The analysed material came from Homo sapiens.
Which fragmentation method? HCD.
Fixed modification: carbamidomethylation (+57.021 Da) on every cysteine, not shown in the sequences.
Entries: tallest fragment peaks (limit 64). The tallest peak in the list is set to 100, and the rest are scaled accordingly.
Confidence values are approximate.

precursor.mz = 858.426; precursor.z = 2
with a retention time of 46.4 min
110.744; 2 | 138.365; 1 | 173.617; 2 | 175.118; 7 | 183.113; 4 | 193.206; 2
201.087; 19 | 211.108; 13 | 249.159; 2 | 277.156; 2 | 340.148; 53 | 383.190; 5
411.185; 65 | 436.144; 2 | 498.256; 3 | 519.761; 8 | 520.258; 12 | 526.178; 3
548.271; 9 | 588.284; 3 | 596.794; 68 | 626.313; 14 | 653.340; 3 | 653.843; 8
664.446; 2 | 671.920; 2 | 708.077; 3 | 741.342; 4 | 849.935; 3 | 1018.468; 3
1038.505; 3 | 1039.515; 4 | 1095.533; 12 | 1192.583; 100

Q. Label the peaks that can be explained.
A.
175.118  y1 +R
498.256  y3 +WH
626.313  y4 +Q
741.342  y5 +D
1038.505  y8 +PSL
519.761  y8++
1095.533  y9 +G
548.271  y9++
1192.583  y10 +P
596.794  y10++
653.340  y11++ +L
211.108  b2 +(-17.03)-QV
340.148  b3 +E
411.185  b4 +A
588.284  y10-NH3++
183.113  a2
383.190  a4
201.087  internal EA
1039.515  y8 iso1

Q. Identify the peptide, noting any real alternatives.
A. (-17.03)-QVEALPGPSLDQWHR
ID confidence: high, 99%
Next best: nothing close

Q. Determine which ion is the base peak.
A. The peak at m/z 1192.583 belongs to y10, i.e. the last 10 residues (PGPSLDQWHR), charge 1+.

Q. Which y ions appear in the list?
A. y1, y3, y4, y5, y8, y9, y10 and y11.

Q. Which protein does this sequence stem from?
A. ADP-ribosylation factor-like protein 6-interacting protein 4 (ARL6IP4, Q66PJ3), residues 133 to 147.

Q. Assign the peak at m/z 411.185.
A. The ion b4 accounts for m/z 411.185: the first 4 residues (QVEA), charge 1+.